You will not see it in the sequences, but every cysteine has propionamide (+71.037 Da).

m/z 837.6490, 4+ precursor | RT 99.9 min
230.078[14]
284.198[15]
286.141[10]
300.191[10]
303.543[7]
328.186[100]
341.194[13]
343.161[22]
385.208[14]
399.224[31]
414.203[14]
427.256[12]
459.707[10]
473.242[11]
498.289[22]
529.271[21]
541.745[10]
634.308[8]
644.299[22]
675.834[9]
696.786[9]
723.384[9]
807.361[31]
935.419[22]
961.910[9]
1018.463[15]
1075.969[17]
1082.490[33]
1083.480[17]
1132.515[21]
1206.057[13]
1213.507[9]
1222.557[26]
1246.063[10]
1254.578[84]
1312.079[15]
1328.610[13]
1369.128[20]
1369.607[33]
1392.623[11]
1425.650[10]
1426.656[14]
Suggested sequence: VDIVAINDPFIDLHYMVYM[+15.9949]FQYDSTHGK (possible); VDIVAINDPFIDLHYM[+15.9949]VYMFQYDSTHGK (possible)
Same sequence; the site is what is uncertain.
Observed mass: 3346.567 Da
Peak annotations (best match): 230.08 is internal-ND; 284.20 is internal-IVA; 300.19 is a3; 328.19 is b3; 341.19 is y3; 343.16 is internal-IND; 399.22 is internal-DIVA; 427.26 is b4; 459.71 is y8-NH3++; 473.24 is internal-DPFI; 498.29 is b5; 529.27 is y5; 541.75 is y9++; 644.30 is y6; 696.79 is y11++; 723.38 is internal-PFIDLH; 807.36 is y7; 935.42 is y8; 961.91 is y15++; 1018.46 is y16++; 1075.97 is y17++; 1082.49 is y9; 1132.52 is y18++; 1206.06 is y19++; 1246.06 is y20-NH3++; 1254.58 is y20++; 1312.08 is y21++; 1369.13 is y22++; 1425.65 is y23++

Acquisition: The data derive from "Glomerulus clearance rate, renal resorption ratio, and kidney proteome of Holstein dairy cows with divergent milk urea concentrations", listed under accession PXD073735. The material is from Bos taurus. Recorded for this sample: strain: German Holstein; material: kidney cortex and medulla; medium: total mixed ration, 15% crude protein. Proteolysis was carried out with trypsin. Instrument: Q Exactive HF.